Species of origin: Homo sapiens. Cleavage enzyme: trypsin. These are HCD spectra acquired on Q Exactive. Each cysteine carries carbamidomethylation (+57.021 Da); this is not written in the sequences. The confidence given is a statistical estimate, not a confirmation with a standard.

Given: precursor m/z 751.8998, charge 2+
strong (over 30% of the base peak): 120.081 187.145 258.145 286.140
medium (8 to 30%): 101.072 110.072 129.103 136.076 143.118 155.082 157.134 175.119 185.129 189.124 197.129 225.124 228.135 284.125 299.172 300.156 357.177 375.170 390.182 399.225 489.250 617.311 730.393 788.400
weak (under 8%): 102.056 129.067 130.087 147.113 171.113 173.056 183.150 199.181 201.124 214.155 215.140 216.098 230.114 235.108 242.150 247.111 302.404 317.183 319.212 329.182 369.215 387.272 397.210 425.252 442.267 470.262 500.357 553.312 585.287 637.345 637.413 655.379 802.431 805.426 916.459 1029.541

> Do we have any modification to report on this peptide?
Yes, report a diglycine remnant of ubiquitin on K8 and oxidation on M9.

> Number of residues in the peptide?
13 residues.

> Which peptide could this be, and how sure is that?
DGIIADIK[GG]M[Oxidation]VQIG 0.99

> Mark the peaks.
  286.140 b3
  258.145 a3
  300.156 y3-17
  189.124 y2
  101.072 Imm-Q
  489.250 K[GG]M[Oxidation]V internal
  617.311 K[GG]M[Oxidation]VQ internal
  399.225 b4
  375.170 M[Oxidation]VQ internal
  299.172 y3-18
  788.400 y6-17
  585.287 b6
  805.426 y6
  173.056 b2
  171.113 y2-18
  442.267 a5
  317.183 y3
  470.262 b5

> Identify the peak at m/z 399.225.
The signal at m/z 399.225 corresponds to b4, namely the first 4 residues (DGII), charge 1+.